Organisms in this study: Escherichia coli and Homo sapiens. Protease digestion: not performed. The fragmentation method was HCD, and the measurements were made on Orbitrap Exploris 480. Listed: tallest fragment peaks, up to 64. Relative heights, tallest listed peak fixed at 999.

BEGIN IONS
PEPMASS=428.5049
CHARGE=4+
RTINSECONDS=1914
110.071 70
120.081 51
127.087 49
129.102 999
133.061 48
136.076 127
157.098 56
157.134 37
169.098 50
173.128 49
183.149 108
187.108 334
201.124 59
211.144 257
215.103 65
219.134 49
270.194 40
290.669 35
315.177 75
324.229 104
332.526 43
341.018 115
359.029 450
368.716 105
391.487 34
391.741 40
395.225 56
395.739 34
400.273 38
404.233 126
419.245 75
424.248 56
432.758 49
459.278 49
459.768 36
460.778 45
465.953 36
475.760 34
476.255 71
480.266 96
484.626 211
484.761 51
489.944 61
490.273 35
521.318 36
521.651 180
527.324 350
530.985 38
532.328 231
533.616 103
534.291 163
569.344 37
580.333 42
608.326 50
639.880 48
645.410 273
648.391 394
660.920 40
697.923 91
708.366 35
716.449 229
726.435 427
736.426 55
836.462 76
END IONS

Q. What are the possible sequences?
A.
- MKGVGTRHKALIRIM (confidence 0.99)

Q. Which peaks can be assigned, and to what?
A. 726.435 [y13^2+] | 648.391 [y11^2+] | 527.324 [y14^3+] | 645.410 [y5] | 532.328 [y4] | 716.449 [y6] | 484.626 [y13^3+] | 697.923 [y12^2+] | 315.177 [GTR internal] | 419.245 [y3] | 110.071 [imm. H] | 424.248 [p-NH3^4+] | 639.880 [y11-NH3^2+] | 332.526 [b9^3+] | 521.318 [b14^3+]